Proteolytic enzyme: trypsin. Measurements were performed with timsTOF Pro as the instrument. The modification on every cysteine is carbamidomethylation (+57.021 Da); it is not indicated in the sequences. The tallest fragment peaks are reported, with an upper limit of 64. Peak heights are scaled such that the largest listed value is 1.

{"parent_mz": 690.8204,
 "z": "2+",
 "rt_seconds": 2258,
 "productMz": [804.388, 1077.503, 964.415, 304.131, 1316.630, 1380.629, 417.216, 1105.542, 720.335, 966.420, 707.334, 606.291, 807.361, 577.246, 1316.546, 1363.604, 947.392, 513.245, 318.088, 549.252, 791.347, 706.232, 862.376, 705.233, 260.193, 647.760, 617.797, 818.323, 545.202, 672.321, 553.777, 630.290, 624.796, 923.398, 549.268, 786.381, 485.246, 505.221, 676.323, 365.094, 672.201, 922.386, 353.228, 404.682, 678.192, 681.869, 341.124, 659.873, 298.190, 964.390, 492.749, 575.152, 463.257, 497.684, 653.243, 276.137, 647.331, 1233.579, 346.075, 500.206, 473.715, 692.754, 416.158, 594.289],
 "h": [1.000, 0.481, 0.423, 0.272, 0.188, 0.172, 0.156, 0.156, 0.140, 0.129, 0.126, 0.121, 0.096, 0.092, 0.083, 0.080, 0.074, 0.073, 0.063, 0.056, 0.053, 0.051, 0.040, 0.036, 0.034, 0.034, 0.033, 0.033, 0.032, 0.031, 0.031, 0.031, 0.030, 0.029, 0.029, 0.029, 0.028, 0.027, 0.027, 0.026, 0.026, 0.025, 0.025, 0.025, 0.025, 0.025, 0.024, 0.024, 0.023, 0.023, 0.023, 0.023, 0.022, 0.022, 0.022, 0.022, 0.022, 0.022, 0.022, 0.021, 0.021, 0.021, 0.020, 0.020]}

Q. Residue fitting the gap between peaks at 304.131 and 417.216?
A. Measured gap 113.085 versus residue mass 113.084: a match to leucine or isoleucine (L/I).

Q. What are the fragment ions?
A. 260.193 (y2), 549.268 (y4), 606.291 (y5), 707.334 (y6), 804.388 (y7), 964.415 (y8), 1077.503 (y9), 1233.579 (y11), 304.131 (b3), 417.216 (b4), 577.246 (b5), 786.381 (y7-H2O), 947.392 (y8-NH3), 473.715 (y8-H2O^2), 513.245 (b5-CH4SO), 276.137 (a3), 549.252 (a5), 1380.629 (prec), 416.158 (int(CPTG)), 545.202 (int(PTGCE))

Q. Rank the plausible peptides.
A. M(ox)GVLCPTGCELK
Chance of being right: 99%